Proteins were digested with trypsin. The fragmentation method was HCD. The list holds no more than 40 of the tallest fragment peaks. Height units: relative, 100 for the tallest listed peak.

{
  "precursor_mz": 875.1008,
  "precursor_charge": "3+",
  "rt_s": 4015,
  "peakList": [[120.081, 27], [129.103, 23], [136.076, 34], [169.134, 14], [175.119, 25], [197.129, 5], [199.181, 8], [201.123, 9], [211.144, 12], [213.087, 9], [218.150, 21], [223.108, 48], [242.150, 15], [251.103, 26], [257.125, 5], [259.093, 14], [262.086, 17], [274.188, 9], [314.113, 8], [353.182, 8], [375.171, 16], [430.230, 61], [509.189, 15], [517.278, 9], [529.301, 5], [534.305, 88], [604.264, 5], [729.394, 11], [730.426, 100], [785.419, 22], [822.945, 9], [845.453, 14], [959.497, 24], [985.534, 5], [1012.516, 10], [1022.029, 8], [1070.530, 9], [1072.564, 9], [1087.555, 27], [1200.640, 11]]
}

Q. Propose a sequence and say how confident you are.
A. SYEELQWLLNM(ox)IQNDPVPYVR - very strong, 99%

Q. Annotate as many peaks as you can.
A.
136.076	imm. Y
169.134	int PV-28
175.119	y1
197.129	int PV
213.087	int DP
223.108	a2
242.150	int LQ
251.103	b2
259.093	int EE
262.086	int NM(ox)
274.188	y2
375.171	int LNM(ox)
509.189	b4
517.278	y4-17
534.305	y4
604.264	b5-18
730.426	y6
845.453	y7
959.497	y8
1070.530	y9-17
1087.555	y9
1200.640	y10

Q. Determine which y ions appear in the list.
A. y1, y2, y4, y6, y7, y8, y9 and y10.